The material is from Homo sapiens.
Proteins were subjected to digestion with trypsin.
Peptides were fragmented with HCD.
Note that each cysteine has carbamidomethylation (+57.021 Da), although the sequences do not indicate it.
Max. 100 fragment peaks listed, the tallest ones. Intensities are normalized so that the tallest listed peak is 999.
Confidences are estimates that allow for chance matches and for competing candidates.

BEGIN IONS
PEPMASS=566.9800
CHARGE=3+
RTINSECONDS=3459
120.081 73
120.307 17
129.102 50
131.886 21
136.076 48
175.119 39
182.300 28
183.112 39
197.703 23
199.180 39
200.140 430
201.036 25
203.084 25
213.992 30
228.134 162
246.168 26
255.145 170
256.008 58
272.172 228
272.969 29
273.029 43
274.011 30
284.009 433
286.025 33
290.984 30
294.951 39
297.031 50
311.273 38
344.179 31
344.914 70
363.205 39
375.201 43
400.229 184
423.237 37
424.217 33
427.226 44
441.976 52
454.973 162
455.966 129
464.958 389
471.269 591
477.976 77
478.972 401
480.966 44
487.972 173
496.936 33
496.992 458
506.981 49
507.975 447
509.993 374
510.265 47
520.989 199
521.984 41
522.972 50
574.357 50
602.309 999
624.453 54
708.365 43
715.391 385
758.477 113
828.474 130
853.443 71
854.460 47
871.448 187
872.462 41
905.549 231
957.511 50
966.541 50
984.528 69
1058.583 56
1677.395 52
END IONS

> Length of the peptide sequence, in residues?
15 residues in total.

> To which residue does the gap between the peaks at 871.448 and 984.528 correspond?
The separation is 113.080, consistent with leucine or isoleucine (L/I) at residue mass 113.084.

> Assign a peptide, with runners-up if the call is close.
QALQSLTELLMAQPR - almost certain

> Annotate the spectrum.
y1 = 175.12, y2-NH3 = 255.15, y2 = 272.17, internal LTE = 344.18, y3 = 400.23, b4-H2O = 423.24, b4-NH3 = 424.22, y4 = 471.27, b5-H2O = 510.27, y5 = 602.31, y6 = 715.39, y7 = 828.47, b8-H2O = 853.44, b8 = 871.45, y8 = 957.51, b9-H2O = 966.54, b9 = 984.53, y9 = 1058.58

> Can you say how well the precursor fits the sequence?
Against the calculated m/z of 566.9784, the error is +2.8 ppm.